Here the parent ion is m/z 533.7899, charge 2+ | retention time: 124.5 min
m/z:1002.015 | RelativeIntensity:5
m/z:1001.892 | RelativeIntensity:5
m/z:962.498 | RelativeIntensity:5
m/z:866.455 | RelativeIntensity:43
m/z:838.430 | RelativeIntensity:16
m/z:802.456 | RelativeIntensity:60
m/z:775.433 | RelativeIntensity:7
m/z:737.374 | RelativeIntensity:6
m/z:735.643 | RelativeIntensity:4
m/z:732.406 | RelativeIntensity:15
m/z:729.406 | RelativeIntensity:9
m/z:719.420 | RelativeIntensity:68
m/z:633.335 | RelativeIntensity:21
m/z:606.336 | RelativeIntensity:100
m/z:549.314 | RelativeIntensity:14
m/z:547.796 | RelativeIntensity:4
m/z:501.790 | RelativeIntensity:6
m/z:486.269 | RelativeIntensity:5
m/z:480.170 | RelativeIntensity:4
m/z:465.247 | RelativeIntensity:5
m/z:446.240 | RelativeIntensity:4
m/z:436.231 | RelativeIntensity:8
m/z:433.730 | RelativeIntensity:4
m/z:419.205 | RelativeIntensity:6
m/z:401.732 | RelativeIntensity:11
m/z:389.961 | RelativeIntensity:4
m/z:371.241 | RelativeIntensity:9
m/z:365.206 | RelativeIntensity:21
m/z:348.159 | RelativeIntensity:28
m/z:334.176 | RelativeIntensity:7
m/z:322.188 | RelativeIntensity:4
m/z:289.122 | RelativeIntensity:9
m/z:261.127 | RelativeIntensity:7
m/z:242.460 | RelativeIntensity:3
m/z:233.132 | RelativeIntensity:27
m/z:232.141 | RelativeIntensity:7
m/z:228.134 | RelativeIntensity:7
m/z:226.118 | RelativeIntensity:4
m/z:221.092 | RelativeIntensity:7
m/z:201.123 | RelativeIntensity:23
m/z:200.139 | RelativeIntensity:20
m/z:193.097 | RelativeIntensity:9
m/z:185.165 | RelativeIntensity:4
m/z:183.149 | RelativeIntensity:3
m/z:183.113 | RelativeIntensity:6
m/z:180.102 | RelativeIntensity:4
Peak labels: [(322.188, "y2 +FR"), (436.231, "y3 +N"), (549.314, "y4 +L"), (606.336, "y5 +G"), (719.420, "y6 +I"), (866.455, "y7 +M[Oxidation]"), (433.730, "y7++"), (201.123, "b2 +SI"), (348.159, "b3 +M[Oxidation]"), (419.205, "y3-NH3"), (802.456, "y7-CH4SO"), (401.732, "y7-CH4SO++"), (183.113, "b2-H2O"), (501.790, "p-CH4SO++"), (200.139, "internal-LN-CO"), (228.134, "internal-LN"), (233.132, "internal-IM[Oxidation]-CO"), (261.127, "internal-IM[Oxidation]")]
Best hit: SIM[Oxidation]IGLNFR
How sure: very high, 99%
Chemical formula: C47H79N13O13S
Precursor mass error: +1.1 ppm
Matched intensity: 68%
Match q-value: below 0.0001
Protein's organism: Chlorobaculum tepidum
Precursor neutral mass: 1065.565 Da
Likely also present: GYIVFDVPR, 2+, precursor 533.29. Ions: b2 221.092, b3 334.176, y3 371.241, y4 486.269, y5 633.335, y6 732.406

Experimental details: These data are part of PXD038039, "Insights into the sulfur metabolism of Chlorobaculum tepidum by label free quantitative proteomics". The biological material was derived from Chlorobaculum tepidum TLS. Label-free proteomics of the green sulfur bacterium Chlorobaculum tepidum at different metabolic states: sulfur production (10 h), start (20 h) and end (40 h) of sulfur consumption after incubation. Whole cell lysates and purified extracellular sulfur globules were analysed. enzyme=trypsin. Ion dissociation was performed by HCD.